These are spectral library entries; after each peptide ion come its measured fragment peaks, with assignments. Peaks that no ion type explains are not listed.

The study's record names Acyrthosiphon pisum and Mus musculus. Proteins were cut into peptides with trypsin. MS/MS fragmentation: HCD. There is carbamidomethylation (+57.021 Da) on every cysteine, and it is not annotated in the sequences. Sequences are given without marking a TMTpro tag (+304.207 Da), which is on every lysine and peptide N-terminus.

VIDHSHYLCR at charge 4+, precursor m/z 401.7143
110.071	100	immonium H
136.076	61	immonium Y
175.119	19	y1
197.103	8	HS-28 internal
225.098	29	HS internal
253.093	30	DH internal
305.214	47	tag ion
318.123	12	y2-17
322.114	5	DHS-18 internal
335.150	27	y2
340.125	7	DHS internal
374.681	5	y5(2+)
376.288	31	a1
388.162	6	SHY internal
404.283	77	b1
418.198	6	y6(2+)
448.234	39	y3
477.722	9	y7-18(2+)
486.727	10	y7(2+)
517.366	6	b2
535.234	4	y8-18(2+)
544.239	8	y8(2+)
611.297	43	y4
632.393	18	b3
748.355	37	y5
769.452	5	b4
817.376	5	y6-18
835.387	48	y6
838.474	5	b5-18
856.484	6	b5
Confidence: high, 99%